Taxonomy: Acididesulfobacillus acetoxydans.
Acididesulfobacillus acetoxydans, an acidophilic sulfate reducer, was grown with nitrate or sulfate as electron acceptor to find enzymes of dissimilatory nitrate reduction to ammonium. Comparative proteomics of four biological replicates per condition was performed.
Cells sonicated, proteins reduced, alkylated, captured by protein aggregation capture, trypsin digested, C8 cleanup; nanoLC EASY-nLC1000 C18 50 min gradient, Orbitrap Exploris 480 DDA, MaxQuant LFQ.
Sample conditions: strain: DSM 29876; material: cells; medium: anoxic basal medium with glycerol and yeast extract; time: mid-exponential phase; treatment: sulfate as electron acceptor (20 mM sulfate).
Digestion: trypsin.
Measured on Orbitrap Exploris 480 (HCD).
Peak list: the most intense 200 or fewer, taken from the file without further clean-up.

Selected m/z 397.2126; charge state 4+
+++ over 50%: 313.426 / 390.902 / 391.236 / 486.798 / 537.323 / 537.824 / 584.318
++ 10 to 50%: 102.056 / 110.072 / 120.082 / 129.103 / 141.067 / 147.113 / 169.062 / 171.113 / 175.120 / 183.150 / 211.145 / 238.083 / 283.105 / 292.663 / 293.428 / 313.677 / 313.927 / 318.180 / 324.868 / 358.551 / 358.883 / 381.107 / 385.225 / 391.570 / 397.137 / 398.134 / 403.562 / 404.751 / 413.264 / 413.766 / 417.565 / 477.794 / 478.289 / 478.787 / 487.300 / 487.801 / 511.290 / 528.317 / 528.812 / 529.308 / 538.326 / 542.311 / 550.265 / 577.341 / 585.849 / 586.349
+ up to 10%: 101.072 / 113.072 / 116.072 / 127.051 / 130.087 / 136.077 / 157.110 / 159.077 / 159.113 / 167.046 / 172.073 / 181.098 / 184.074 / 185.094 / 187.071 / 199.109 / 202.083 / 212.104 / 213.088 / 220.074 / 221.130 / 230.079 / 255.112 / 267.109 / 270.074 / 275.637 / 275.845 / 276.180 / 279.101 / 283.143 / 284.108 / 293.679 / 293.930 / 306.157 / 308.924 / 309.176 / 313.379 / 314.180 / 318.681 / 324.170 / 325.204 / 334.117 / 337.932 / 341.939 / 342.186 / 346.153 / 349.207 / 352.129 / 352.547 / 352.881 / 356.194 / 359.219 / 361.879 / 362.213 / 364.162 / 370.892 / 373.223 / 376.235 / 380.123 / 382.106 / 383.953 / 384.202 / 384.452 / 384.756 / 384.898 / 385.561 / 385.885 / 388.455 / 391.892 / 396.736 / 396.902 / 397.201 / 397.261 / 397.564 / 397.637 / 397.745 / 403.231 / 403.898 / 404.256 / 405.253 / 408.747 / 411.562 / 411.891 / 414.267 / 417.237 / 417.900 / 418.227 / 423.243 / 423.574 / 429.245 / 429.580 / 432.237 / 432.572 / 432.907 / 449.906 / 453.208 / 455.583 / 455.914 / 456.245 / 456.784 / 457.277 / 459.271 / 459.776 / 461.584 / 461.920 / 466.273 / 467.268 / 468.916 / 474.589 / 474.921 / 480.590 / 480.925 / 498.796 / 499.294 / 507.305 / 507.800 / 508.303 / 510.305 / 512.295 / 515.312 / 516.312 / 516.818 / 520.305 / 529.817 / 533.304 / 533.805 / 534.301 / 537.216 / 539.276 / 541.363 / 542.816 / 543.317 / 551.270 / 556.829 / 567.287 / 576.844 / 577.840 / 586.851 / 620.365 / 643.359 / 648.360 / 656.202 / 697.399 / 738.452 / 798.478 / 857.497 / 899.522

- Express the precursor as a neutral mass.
  Result 1584.821 Da; calc: (m/z − 1.00728) × 4.

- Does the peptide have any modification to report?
  No, none.

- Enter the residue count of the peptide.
  Length: 14 residues.

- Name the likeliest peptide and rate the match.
  EGNDPTFGARPLRR (99%)

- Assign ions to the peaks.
  175.120 y1 +R, 541.363 y4 +PLR, 384.756 y6^2 +AR, 413.264 y7^2 +G, 275.845 y7^3, 486.798 y8^2 +F, 324.868 y8^3, 537.323 y9^2 +T, 358.551 y9^3, 585.849 y10^2 +P, 390.902 y10^3, 643.359 y11^2 +D, 429.245 y11^3, 187.071 b2 +EG, 157.110 y1-18, 376.235 y6-17^2, 404.751 y7-17^2, 478.289 y8-17^2, 528.317 y9-18^2, 528.812 y9-17^2, 576.844 y10-18^2, 577.341 y10-17^2, 169.062 b2-18, 283.105 b3-18, 102.056 a1, 159.077 a2, 171.113 internal PT-28, 172.073 internal GN, 181.098 internal PT-18, 183.150 internal PL-28, 185.094 internal DP-28, 199.109 internal PT, 202.083 internal ND-28, 211.145 internal PL, 213.088 internal DP, 230.079 internal ND, 432.237 internal FGAR, 120.082 imm(F), 284.108 b3-18 isotope, 325.204 y8^3 isotope, 358.883 y9^3 isotope, 359.219 y9^3 2nd isotope, 391.236 y10^3 isotope, 391.570 y10^3 2nd isotope, 405.253 y7-17^2 isotope, 413.766 y7^2 isotope, 414.267 y7^2 2nd isotope, 429.580 y11^3 isotope, 478.787 y8-17^2 isotope, 487.300 y8^2 isotope, 487.801 y8^2 2nd isotope, 537.824 y9^2 isotope, 538.326 y9^2 2nd isotope, 577.840 y10-17^2 isotope, 586.349 y10^2 isotope, 586.851 y10^2 2nd isotope

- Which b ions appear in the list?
  b2.

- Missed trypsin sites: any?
  After R13; 1 in total.